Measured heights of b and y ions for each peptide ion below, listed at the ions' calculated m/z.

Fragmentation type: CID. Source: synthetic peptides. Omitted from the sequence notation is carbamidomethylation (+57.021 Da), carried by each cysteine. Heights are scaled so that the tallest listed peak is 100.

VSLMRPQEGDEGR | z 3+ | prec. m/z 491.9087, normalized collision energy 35
[187.11,7] b2
[361.18,2] y3
[406.73,2] b7²⁺
[431.23,1] b4
[444.20,2] y8²⁺
[471.25,2] b8²⁺
[476.21,1] y4
[522.25,7] y9²⁺
[533.23,1] y5
[557.27,1] b10²⁺
[587.33,1] b5
[587.77,41] y10²⁺
[621.79,1] b11²⁺
[644.31,100] y11²⁺
[650.30,1] b12²⁺
[687.83,46] y12²⁺

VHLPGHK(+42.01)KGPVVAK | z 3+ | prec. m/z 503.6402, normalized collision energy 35
[208.65,3] y4²⁺
[218.15,2] y2
[237.13,31] b2
[285.68,1] y6²⁺
[317.22,2] y3
[321.18,1] b6²⁺
[350.22,30] b3
[406.23,5] b7²⁺
[416.29,3] y4
[434.78,7] y8²⁺
[447.27,1] b4
[531.82,5] y10²⁺
[570.36,8] y6
[580.35,100] y11²⁺
[596.85,2] b11²⁺
[636.89,77] y12²⁺
[641.35,4] b6
[646.39,5] b12²⁺
[681.90,12] b13²⁺
[698.46,6] y7
[705.42,3] y13²⁺

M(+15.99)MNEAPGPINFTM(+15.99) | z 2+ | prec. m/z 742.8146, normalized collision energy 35
[267.10,3] y2
[279.08,2] b2
[393.13,3] b3
[414.17,2] y3
[522.17,16] b4
[528.21,9] y4
[593.21,60] b5
[641.30,2] y5
[690.26,2] b6
[795.37,3] y7
[892.42,100] y8
[957.42,11] b9
[963.46,20] y9
[1071.46,3] b10
[1092.50,2] y10
[1218.53,3] b11
[1319.58,5] b12

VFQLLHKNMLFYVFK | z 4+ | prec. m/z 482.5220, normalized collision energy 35
[247.14,6] b2
[278.66,2] y4²⁺
[294.18,2] y2
[352.19,4] y5²⁺
[375.20,1] b3
[393.25,8] y3
[408.74,13] y6²⁺
[442.91,2] y10³⁺
[457.93,12] b11³⁺
[474.26,1] y7²⁺
[512.28,2] b12³⁺
[518.30,3] y12³⁺
[556.31,18] y4
[560.98,55] y13³⁺
[594.33,1] b14³⁺
[610.00,100] y14³⁺
[612.85,3] b10²⁺
[663.85,3] y10²⁺
[686.38,6] b11²⁺
[703.38,17] y5
[720.40,2] y11²⁺
[738.43,2] b6
[767.92,3] b12²⁺
[776.94,3] y12²⁺
[816.47,1] y6
[817.45,3] b13²⁺

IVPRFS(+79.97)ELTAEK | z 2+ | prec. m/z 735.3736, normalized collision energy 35
[276.16,2] y2
[347.19,5] y3
[448.24,10] y4
[466.31,4] b4
[561.32,9] y5
[562.28,3] b9²⁺
[580.77,45] y9²⁺
[597.80,1] b10²⁺
[613.38,11] b5
[629.30,100] y10²⁺
[662.32,3] b11²⁺
[678.83,7] y11²⁺
[690.37,10] y6
[857.37,3] y7
[909.42,3] b7
[1004.43,1] y8
[1022.51,4] b8
[1123.55,2] b9
[1160.53,3] y9
[1194.59,2] b10
[1257.59,7] y10
[1323.63,5] b11

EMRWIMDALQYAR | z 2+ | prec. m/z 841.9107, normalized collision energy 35
[409.22,3] y3
[417.19,5] b3
[537.28,3] y4
[540.78,3] y9²⁺
[633.82,1] y10²⁺
[637.80,3] b10²⁺
[650.36,3] y5
[711.87,3] y11²⁺
[716.35,1] b5
[721.40,84] y6
[777.39,100] y12²⁺
[836.43,3] y7
[962.42,61] b7
[967.47,11] y8
[1033.46,4] b8
[1080.55,8] y9
[1146.54,4] b9
[1266.63,13] y10
[1274.60,5] b10
[1508.70,8] b12

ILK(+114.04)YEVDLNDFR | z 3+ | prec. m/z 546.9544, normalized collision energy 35
[175.12,5] y1
[227.18,24] b2
[276.13,5] y4²⁺
[316.69,1] b4²⁺
[322.19,50] y2
[332.67,16] y5²⁺
[381.21,9] b5²⁺
[390.19,19] y6²⁺
[430.75,31] b6²⁺
[437.21,23] y3
[439.72,17] y7²⁺
[469.31,15] b3
[488.26,37] b7²⁺
[504.24,9] y8²⁺
[551.26,7] y4
[585.77,13] y9²⁺
[601.82,11] b9²⁺
[632.38,8] b4
[659.34,19] b10²⁺
[664.34,32] y5
[706.84,100] y10²⁺
[732.87,11] b11²⁺
[761.42,20] b5
[763.39,27] y11²⁺
[779.37,43] y6
[860.49,16] b6
[878.44,6] y7
[975.51,12] b7
[1007.48,1] y8